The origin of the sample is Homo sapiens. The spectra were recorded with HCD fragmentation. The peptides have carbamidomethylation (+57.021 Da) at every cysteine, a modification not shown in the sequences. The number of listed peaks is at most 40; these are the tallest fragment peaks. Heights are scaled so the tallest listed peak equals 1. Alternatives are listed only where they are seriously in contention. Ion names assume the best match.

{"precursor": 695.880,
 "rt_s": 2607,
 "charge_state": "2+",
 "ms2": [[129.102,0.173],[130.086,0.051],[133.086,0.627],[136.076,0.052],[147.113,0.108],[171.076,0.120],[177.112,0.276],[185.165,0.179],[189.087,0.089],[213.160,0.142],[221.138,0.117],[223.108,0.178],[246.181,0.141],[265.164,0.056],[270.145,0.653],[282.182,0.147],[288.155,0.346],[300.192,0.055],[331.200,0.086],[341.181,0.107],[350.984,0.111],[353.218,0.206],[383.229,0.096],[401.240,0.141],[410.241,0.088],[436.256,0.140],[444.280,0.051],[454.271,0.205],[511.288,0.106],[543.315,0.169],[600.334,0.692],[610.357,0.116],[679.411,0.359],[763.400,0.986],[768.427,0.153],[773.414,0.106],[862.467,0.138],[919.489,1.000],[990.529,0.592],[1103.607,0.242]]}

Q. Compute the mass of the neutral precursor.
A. 1389.745 Da; that is (m/z − 1.00728) times 2.

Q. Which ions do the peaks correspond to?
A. 147.113 -> y1; 246.181 -> y2; 543.315 -> y5; 600.334 -> y6; 763.400 -> y7; 862.467 -> y8; 919.489 -> y9; 990.529 -> y10; 1103.607 -> y11; 189.087 -> b2; 288.155 -> b3; 401.240 -> b4; 129.102 -> y1-H2O; 130.086 -> y1-NH3; 171.076 -> b2-H2O; 270.145 -> b3-H2O; 383.229 -> b4-H2O; 454.271 -> b5-H2O; 511.288 -> b6-H2O; 610.357 -> b7-H2O; 773.414 -> b8-H2O; 185.165 -> VL-CO internal; 213.160 -> VL internal; 282.182 -> SVL-H2O internal; 300.192 -> SVL internal; 136.076 -> imm Y

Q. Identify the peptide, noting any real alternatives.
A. TSVLAGVYGPAEVK
Match confidence: almost certain

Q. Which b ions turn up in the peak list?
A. b2, b3 and b4.

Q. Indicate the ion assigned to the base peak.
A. For m/z 919.489, the assignment is y9: the last 9 residues (GVYGPAEVK), charge 1+.